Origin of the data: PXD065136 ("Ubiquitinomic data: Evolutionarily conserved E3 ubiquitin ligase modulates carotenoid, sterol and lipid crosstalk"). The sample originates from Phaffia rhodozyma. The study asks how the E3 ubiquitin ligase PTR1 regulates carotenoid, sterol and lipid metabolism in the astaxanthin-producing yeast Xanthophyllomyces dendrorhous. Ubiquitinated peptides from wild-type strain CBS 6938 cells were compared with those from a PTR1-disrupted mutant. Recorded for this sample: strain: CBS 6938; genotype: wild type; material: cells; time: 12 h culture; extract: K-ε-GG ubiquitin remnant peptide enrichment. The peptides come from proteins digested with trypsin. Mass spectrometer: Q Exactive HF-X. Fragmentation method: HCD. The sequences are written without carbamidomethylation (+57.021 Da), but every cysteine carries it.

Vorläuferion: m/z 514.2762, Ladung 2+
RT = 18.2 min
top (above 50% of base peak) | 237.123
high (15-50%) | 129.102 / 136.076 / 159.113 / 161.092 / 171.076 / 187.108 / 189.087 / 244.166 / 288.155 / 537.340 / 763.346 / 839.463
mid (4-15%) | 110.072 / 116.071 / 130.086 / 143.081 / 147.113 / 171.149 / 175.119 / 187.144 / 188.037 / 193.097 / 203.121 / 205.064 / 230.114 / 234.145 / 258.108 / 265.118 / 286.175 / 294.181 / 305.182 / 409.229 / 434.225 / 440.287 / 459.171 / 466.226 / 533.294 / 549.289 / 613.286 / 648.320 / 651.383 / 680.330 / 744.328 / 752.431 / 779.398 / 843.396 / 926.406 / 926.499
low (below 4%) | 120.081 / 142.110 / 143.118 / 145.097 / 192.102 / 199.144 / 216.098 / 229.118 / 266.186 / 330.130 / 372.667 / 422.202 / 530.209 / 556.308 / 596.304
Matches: {"TSSTNPPVPK": "99%"}
Calculated mass: 1026.5346 Da | Explained intensity: 30% | Species: Phaffia rhodozyma | Observed mass: 1026.538 Da | Order not shown by the fragments: P7-V8
Explained peaks:
129.102  y1-H2O
130.086  y1-NH3
147.113  y1
161.092  a2
171.076  b2-H2O
189.087  b2
244.166  y2
258.108  b3-H2O
294.181  internal-PPV
440.287  y4
537.340  y5
651.383  y6
752.431  y7
839.463  y8
926.499  y9
Probable second peptide in the scan: TYDDVEASK (2+), giving y2 234.145, b2 265.118, y3 305.182, y4 434.225, y5 533.294, y6 648.320, y7 763.346, y8 926.406